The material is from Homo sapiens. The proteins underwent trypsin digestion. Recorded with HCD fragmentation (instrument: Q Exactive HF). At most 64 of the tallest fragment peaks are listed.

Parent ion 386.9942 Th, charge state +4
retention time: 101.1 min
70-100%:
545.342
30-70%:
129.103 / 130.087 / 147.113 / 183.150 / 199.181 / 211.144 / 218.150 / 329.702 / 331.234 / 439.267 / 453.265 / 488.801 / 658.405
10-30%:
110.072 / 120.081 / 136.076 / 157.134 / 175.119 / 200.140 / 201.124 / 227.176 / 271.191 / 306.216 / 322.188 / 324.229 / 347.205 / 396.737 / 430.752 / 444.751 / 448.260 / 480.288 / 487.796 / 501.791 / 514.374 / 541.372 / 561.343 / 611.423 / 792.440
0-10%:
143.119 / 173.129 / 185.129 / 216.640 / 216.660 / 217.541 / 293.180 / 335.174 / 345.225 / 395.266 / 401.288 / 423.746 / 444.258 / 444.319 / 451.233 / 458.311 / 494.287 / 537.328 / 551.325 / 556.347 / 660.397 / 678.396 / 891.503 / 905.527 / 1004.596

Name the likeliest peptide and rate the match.
#1 ALHEKVNIVPLIAK (secure, 99%)

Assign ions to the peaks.
218.150: y(2)
147.113: y(1)
129.103: y(1)-18
331.234: y(3)
453.265: b(8)(2+)
130.087: y(1)-17
541.372: y(5)
444.751: b(8)-17(2+)
157.134: a(2)
200.140: y(2)-18
110.072: imm(H)
201.124: y(2)-17
792.440: b(7)
322.188: b(3)
324.229: PLI internal
271.191: y(5)(2+)
185.129: b(2)
444.319: y(4)
905.527: b(8)
444.258: b(8)-18(2+)
494.287: b(9)-17(2+)
678.396: b(6)
451.233: b(4)
551.325: b(10)(2+)
1004.596: b(9)
395.266: PLIA internal

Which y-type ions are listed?
y1, y2, y3, y4 and y5.